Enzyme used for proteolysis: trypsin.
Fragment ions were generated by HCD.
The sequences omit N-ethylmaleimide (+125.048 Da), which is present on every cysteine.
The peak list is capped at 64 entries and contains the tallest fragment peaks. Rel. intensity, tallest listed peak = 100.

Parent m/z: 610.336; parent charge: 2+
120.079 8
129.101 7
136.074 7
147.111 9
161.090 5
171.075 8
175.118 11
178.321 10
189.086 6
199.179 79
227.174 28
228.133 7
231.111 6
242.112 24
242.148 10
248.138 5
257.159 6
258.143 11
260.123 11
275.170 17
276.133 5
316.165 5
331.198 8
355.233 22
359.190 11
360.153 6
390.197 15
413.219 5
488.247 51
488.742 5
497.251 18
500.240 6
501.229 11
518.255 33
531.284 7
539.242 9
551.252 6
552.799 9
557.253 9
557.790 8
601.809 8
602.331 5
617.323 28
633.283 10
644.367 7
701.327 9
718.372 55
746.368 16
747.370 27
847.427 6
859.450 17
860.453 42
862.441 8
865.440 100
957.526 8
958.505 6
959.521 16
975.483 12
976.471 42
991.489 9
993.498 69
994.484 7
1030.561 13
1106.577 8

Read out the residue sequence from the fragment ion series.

The precursor ion (m/z 610.336, charge 2+) has a neutral mass of 1218.657 Da.

y ladder from the C-terminus, baseline water + proton = 19.018:
y1 147.111: +128.093 = K
y2 275.170: +128.059 = Q
y3 390.197: +115.027 = D
y4 518.255: +128.058 = Q
y5 617.323: +99.068 = V
y6 718.372: +101.049 = T
y7 865.440: +147.068 = F
y8 993.498: +128.058 = Q
y9 1106.577: +113.079 = L/I
Last y ion to MH+: 113.09 = L/I

b ladder from the N-terminus, baseline proton = 1.007:
b2 227.174: +226.167 = perhaps L/I + L/I
b3 355.233: +128.059 = Q

The matching peptide is LLQFTVQDQK; 1218.661 Da is its calculated mass. These steps cannot tell L from I.

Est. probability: 99%
Assigned peaks: 120.079 -> imm. F, 129.101 -> y1-H2O, 147.111 -> y1, 199.179 -> a2, 227.174 -> b2, 228.133 -> VQ internal, 242.148 -> LQ internal, 248.138 -> QF-CO internal, 257.159 -> y2-H2O, 258.143 -> y2-NH3, 275.170 -> y2, 276.133 -> QF internal, 355.233 -> b3, 390.197 -> y3, 488.247 -> y8-H2O²⁺, 488.742 -> y8-NH3²⁺, 497.251 -> y8²⁺, 500.240 -> y4-H2O, 501.229 -> y4-NH3, 518.255 -> y4, 617.323 -> y5, 718.372 -> y6, 847.427 -> y7-H2O, 865.440 -> y7, 975.483 -> y8-H2O, 976.471 -> y8-NH3, 993.498 -> y8, 1106.577 -> y9
Probable second peptide in the scan: TSAVILDDVER (2+, m/z 609.32): 175.118 -> y1, 189.086 -> b2, 260.123 -> b3, 359.190 -> b4, 633.283 -> y5, 746.368 -> y6, 859.450 -> y7